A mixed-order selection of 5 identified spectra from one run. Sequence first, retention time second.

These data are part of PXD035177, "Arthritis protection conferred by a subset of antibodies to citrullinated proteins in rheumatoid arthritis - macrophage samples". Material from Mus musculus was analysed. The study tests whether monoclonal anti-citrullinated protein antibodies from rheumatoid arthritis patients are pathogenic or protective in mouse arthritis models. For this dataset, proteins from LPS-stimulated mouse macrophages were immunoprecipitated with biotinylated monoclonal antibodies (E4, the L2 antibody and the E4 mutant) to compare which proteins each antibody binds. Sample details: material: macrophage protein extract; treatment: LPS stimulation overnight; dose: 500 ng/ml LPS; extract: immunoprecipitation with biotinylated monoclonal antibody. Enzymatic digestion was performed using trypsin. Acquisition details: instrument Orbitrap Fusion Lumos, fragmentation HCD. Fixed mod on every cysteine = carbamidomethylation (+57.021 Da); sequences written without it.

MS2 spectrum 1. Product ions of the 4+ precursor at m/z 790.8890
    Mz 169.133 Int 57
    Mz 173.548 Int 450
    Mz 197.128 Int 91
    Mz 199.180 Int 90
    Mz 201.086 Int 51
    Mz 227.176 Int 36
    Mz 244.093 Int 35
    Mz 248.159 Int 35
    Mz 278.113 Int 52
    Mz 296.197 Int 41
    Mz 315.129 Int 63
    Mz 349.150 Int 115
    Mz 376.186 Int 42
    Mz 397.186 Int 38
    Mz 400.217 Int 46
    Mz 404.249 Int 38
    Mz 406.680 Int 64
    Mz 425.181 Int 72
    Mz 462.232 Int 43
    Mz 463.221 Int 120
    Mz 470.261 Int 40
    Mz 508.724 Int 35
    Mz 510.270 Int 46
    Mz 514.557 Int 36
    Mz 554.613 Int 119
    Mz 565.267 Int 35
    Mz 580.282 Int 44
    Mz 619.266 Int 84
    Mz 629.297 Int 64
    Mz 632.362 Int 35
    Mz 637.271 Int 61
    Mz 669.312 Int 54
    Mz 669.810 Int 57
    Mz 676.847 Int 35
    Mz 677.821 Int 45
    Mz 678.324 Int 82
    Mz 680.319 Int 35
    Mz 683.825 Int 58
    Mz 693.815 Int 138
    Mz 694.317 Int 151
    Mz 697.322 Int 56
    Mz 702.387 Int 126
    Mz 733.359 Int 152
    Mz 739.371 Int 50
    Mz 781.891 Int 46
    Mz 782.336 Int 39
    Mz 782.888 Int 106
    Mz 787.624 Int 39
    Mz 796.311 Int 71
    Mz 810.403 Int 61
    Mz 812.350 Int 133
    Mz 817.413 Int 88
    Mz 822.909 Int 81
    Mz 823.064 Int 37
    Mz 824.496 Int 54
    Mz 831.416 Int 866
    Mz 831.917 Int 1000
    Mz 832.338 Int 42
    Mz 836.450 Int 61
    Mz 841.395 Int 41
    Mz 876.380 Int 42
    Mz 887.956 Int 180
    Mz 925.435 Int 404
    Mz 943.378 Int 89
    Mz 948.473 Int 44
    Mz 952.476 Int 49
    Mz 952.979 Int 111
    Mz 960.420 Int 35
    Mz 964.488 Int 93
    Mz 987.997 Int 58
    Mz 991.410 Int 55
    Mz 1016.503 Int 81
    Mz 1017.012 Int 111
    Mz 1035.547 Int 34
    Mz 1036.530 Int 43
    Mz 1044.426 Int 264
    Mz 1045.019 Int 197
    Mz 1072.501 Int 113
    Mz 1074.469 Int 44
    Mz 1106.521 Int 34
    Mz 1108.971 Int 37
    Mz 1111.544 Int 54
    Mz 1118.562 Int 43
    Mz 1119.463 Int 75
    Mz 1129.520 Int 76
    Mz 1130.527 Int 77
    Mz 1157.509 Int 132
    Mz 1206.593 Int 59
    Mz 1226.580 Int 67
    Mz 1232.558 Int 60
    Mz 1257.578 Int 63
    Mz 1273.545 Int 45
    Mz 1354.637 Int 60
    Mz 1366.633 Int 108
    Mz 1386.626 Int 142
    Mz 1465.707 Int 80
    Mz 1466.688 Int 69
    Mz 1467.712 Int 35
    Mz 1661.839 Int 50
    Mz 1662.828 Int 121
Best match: IPREENADFGGAELPVVCGNAQGFLDKEK
Assignment confidence: 99%
Identified fragments:
169.133	PV-CO internal
197.128	PV internal
201.086	AE internal
244.093	EN internal
296.197	PVV internal
315.129	ENA internal
376.186	FLD internal
404.249	y3
463.221	b8++
554.613	y15+++
565.267	b10++
629.297	b12++
632.362	y5
683.825	y12++
693.815	b13++
694.317	b13++ 13C
697.322	PREENA internal
733.359	y13++
739.371	b6
782.888	y14++
810.403	b7
822.909	y15-NH3++
831.416	y15++
831.917	y15++ 13C
836.450	y7
887.956	y16++
925.435	b8
952.476	y17++
952.979	y17++ 13C
987.997	y18++
1016.503	y19++
1017.012	y19++ 13C
1035.547	y9
1045.019	y20++
1072.501	b9
1118.562	y21++
1129.520	b10
1130.527	b10 13C
1206.593	y11
1257.578	b12
1366.633	y12
1386.626	b13
1465.707	y13
1466.688	y27-H2O++
1661.839	y15
Recorded at 51.8 min

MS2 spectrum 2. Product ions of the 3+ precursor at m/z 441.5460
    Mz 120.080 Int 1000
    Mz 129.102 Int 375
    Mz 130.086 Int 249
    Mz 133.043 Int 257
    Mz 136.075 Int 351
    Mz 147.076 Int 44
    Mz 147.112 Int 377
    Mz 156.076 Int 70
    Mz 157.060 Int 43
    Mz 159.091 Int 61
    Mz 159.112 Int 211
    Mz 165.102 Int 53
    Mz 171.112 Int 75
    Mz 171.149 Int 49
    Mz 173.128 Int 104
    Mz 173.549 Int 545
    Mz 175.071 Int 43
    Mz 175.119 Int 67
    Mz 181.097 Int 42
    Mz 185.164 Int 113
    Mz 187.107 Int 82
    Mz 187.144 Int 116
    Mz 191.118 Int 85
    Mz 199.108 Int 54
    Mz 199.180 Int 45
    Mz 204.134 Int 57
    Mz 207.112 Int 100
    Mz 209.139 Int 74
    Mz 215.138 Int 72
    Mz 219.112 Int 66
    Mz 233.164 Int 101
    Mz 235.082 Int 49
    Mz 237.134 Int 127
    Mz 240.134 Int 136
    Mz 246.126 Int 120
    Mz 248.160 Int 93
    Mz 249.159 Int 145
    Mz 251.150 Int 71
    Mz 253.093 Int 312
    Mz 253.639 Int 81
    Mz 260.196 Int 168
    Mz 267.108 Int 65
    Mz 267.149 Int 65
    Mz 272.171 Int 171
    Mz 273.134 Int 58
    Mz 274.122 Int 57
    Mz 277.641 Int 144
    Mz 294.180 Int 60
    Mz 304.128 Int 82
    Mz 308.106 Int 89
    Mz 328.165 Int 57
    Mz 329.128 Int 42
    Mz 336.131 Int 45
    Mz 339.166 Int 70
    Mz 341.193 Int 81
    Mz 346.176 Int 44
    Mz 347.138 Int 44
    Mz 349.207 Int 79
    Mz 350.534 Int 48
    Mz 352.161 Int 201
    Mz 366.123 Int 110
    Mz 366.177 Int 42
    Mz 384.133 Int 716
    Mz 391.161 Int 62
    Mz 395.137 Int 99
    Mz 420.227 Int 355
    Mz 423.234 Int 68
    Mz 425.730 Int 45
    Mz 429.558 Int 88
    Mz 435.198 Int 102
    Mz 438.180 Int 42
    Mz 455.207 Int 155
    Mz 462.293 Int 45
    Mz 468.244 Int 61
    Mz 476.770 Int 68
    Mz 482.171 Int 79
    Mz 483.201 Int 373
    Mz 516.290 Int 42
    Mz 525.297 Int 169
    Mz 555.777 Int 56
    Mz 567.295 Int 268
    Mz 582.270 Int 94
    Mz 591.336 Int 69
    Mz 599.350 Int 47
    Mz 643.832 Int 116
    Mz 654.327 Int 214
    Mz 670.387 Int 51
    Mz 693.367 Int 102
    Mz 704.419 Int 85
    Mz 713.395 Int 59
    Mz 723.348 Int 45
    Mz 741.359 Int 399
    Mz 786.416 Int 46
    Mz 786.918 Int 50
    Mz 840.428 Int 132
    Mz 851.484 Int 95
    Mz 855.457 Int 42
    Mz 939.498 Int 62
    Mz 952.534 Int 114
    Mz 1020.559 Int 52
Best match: MDHVVSSFCIK
Assignment confidence: 99%
Identified fragments:
120.080	imm F
129.102	y1-H2O
130.086	y1-NH3
133.043	imm C(cam)
147.112	y1
260.196	y2
352.161	DHV internal
366.123	b3-H2O
384.133	b3
395.137	SFC internal
420.227	y3
423.234	HVVS internal
455.207	a4
482.171	SSFC internal
483.201	b4
567.295	y4
582.270	b5
654.327	y5
723.348	y6-H2O
741.359	y6
840.428	y7
939.498	y8
Recorded at 36.8 min

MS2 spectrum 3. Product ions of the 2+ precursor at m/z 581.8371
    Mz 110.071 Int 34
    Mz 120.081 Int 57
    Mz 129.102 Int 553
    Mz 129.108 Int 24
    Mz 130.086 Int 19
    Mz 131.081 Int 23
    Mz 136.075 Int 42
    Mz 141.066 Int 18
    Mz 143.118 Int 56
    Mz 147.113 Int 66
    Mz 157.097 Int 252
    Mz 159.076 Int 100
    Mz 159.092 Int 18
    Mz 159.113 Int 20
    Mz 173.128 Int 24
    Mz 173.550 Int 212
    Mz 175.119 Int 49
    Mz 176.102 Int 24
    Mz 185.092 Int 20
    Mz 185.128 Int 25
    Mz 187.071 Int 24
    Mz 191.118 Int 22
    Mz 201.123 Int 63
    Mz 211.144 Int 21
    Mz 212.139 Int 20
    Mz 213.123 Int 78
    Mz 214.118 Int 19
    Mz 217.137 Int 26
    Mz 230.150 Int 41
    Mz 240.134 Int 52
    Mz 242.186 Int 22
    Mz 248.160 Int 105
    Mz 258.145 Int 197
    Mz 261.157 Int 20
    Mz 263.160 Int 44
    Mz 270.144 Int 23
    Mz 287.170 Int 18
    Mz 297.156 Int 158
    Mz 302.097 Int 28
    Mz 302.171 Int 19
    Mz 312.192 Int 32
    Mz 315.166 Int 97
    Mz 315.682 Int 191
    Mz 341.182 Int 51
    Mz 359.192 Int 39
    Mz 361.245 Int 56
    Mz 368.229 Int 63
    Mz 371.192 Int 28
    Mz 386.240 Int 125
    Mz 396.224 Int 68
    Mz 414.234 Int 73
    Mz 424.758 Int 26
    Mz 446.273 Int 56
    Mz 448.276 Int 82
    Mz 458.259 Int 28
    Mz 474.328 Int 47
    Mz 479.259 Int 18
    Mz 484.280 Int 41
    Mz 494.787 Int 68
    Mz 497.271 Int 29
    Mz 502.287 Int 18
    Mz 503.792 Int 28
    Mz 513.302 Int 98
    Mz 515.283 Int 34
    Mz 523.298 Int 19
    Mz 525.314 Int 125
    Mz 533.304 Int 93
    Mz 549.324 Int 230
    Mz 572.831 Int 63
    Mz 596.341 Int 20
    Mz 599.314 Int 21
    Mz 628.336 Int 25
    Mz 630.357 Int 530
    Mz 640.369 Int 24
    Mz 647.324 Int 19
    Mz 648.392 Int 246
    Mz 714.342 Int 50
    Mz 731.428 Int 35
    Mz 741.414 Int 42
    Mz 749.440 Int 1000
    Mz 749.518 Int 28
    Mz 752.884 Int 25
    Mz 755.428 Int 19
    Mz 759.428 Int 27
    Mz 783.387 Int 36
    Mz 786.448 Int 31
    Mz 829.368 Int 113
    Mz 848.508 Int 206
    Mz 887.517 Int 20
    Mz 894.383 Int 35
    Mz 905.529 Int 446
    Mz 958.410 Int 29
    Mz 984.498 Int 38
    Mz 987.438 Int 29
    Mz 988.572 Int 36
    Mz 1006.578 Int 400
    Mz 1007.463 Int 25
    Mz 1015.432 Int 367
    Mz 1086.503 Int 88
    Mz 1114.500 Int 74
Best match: GVTGVTVTSITK
Assignment confidence: 99%
Identified fragments:
129.102	a2
130.086	y1-NH3
131.081	TG-CO internal
141.066	TG-H2O internal
147.113	y1
157.097	b2
159.076	TG internal
173.128	VT-CO internal
201.123	VT internal
230.150	a3
240.134	b3-H2O
248.160	y2
258.145	b3
287.170	a4
297.156	b4-H2O
302.171	TVT internal
315.166	b4
359.192	TGVT internal
361.245	y3
386.240	a5
396.224	b5-H2O
414.234	b5
424.758	y8++
448.276	y4
494.787	y10-H2O++
497.271	b6-H2O
503.792	y10++
515.283	b6
549.324	y5
572.831	parent-H2O++
596.341	b7-H2O
648.392	y6
731.428	y7-H2O
749.440	y7
848.508	y8
887.517	y9-H2O
905.529	y9
988.572	y10-H2O
1006.578	y10
Recorded at 36.6 min

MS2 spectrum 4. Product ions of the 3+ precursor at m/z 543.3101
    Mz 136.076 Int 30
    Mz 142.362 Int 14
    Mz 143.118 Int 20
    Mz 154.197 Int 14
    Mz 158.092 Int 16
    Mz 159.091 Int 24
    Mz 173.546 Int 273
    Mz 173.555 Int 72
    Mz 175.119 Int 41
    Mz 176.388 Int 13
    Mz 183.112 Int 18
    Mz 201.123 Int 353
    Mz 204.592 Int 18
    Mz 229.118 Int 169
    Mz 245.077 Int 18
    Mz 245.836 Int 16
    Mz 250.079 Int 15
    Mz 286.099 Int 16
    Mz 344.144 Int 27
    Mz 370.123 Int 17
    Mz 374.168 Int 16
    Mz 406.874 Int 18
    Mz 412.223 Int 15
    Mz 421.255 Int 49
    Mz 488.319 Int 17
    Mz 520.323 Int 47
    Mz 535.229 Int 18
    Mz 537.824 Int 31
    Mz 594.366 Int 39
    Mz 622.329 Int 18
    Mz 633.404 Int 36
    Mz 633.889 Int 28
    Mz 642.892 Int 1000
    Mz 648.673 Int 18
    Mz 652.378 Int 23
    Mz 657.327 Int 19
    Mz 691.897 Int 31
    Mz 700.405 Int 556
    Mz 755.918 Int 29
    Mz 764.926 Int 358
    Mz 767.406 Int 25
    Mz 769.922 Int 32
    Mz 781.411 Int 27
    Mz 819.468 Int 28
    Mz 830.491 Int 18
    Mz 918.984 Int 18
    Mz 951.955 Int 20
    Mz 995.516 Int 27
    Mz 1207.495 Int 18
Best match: VEDPIRVGEIVVFR
Assignment confidence: 99%
Identified fragments:
158.092	y1-NH3
175.119	y1
201.123	a2
229.118	b2
245.077	ED internal
344.144	b3
421.255	y3
520.323	y4
537.824	y9++
594.366	y10++
633.404	y5
633.889	y11-H2O++
642.892	y11++
652.378	PIRVGE internal
691.897	y12-NH3++
700.405	y12++
755.918	y13-H2O++
764.926	y13++
819.468	y7
995.516	b9
Recorded at 56.7 min

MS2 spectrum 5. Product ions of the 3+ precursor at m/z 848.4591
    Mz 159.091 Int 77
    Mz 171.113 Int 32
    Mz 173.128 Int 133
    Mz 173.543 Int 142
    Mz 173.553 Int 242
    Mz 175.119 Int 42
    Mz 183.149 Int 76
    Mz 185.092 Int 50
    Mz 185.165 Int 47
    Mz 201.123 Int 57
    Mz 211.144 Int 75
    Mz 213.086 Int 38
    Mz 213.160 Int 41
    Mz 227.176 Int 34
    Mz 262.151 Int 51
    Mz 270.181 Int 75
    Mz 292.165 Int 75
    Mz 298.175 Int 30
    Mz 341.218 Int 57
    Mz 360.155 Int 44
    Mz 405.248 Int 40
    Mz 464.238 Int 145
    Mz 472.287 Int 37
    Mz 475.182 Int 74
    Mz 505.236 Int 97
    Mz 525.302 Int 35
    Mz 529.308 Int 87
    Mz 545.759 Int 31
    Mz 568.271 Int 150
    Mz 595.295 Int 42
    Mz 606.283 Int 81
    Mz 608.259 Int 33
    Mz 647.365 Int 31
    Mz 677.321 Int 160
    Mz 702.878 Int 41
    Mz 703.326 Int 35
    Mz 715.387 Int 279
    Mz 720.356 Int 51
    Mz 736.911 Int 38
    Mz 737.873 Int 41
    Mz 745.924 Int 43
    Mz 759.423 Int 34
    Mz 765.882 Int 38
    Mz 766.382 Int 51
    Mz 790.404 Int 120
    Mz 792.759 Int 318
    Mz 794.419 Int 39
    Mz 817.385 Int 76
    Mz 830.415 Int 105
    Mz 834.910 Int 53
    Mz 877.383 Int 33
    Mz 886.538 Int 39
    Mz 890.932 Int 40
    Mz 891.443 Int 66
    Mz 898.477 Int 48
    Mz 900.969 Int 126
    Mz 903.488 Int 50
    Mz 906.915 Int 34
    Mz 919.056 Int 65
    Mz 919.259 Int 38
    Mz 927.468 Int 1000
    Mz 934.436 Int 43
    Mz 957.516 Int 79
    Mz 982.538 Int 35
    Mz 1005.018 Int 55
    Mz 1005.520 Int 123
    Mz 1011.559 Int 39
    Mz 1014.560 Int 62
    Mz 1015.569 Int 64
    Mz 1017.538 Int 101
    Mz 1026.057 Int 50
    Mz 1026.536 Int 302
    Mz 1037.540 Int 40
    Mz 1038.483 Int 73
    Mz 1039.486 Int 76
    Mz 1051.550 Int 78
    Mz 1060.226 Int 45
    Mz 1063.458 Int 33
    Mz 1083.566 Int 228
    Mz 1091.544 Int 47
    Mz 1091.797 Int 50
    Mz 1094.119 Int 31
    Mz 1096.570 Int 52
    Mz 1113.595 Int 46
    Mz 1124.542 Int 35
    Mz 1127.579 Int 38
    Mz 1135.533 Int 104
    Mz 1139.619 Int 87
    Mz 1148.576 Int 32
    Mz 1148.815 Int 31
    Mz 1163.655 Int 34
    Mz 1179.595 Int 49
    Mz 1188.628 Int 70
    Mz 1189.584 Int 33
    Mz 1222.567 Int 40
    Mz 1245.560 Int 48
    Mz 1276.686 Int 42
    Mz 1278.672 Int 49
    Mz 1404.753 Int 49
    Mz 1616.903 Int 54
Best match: YKLPSLALEFNQIVPDWGPISR
Assignment confidence: 99%
Identified fragments:
159.091	imm W
175.119	y1
262.151	y2
292.165	b2
298.175	LPS internal
341.218	QIV internal
405.248	b3
464.238	y8++
472.287	y4
529.308	y5
702.878	b12++
715.387	y6
759.423	b13++
830.415	y7
886.538	b8
927.468	y8
1026.536	y9
1139.619	y10
1276.686	b11
1404.753	b12
1616.903	b14
Recorded at 68.5 min